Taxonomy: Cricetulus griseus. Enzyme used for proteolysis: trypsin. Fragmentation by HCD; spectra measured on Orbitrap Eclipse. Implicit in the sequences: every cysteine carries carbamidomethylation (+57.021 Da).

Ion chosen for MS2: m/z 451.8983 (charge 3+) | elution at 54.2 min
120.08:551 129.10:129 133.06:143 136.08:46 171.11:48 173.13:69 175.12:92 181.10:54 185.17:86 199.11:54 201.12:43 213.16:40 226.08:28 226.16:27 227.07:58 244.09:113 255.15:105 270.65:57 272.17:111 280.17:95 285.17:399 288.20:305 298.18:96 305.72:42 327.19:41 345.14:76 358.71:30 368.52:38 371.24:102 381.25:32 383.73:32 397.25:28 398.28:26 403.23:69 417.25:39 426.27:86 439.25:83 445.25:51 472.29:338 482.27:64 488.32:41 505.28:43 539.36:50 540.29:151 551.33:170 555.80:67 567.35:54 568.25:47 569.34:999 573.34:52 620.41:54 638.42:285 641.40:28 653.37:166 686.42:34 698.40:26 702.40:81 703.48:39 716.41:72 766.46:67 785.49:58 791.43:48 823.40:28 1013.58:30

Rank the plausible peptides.
DQTDQILHDIR (confidence 0.99)

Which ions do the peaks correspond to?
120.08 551 ?
129.10 129 ?
133.06 143 ?
136.08 46 ?
171.11 48 ?
173.13 69 ?
175.12 92 y1
181.10 54 ?
185.17 86 ?
199.11 54 ?
201.12 43 ?
213.16 40 ?
226.08 28 b2-18
226.16 27 ?
227.07 58 b2-17
244.09 113 b2
255.15 105 ?
270.65 57 y4^2
272.17 111 ?
280.17 95 ?
285.17 399 ?
288.20 305 y2
298.18 96 ?
305.72 42 ?
327.19 41 y5^2
345.14 76 b3
358.71 30 ?
368.52 38 ?
371.24 102 ?
381.25 32 ?
383.73 32 y6^2
397.25 28 ?
398.28 26 ?
403.23 69 y3
417.25 39 ?
426.27 86 ?
439.25 83 y7-17^2
445.25 51 ?
472.29 338 ?
482.27 64 ?
488.32 41 ?
505.28 43 y8^2
539.36 50 ?
540.29 151 y4
551.33 170 ?
555.80 67 y9^2
567.35 54 ?
568.25 47 ?
569.34 999 ?
573.34 52 ?
620.41 54 ?
638.42 285 ?
641.40 28 ?
653.37 166 y5
686.42 34 ?
698.40 26 ?
702.40 81 ?
703.48 39 ?
716.41 72 ?
766.46 67 y6
785.49 58 ?
791.43 48 ?
823.40 28 ?
1013.58 30 ?
Probable co-eluting peptide: VLKPTVFPTVPR [z=3] - 213.16 (b2), 272.17 (y2), 371.24 (y3), 472.29 (y4), 539.36 (b5), 569.34 (y5), 638.42 (b6), 716.41 (y6), 785.49 (b7), 1013.58 (y9)